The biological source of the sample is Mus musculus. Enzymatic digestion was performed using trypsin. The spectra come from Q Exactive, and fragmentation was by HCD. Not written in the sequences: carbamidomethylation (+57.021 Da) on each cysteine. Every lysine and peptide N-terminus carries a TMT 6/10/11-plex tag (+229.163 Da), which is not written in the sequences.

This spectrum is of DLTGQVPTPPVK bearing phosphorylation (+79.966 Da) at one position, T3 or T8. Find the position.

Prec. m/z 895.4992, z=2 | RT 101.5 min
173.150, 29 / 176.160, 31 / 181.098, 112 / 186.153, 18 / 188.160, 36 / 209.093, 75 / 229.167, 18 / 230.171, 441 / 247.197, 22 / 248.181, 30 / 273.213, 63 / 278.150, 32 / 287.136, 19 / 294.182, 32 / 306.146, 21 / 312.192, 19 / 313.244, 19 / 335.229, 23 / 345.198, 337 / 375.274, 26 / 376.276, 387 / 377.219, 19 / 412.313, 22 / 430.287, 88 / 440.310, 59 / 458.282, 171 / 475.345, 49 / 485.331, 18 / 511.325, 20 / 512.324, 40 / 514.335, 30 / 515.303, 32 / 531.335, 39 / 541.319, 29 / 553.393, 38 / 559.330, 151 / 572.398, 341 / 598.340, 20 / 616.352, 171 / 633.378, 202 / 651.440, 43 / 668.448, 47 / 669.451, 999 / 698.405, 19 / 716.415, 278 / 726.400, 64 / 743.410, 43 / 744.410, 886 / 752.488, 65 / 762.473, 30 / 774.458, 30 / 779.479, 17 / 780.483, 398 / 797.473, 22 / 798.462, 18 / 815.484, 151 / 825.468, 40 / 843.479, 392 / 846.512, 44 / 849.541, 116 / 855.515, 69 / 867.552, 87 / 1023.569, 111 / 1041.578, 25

The modification sits at T8, so the peptide is DLTGQVPT[Phospho]PPVK. Putting the modification on T8 matches b4 at 616.352, b5 at 744.410 and b6 at 843.479; putting it on T3 does not.

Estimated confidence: 99%
Fragment annotation: 230.171 is whole tag, 287.136 is int. TGQ, 294.182 is int. PPV, 345.198 is b1, 376.276 is y1, 430.287 is a2, 458.282 is b2, 475.345 is y2, 531.335 is a3, 541.319 is b3-H2O, 559.330 is b3, 572.398 is y3, 598.340 is b4-H2O, 616.352 is b4, 651.440 is y4-H2O, 669.451 is y4, 716.415 is a5, 726.400 is b5-H2O, 744.410 is b5, 752.488 is y5-H3PO4, 815.484 is a6, 825.468 is b6-H2O, 843.479 is b6, 846.512 is precursor-H3PO4++, 849.541 is y6-H3PO4, 1023.569 is b8-H3PO4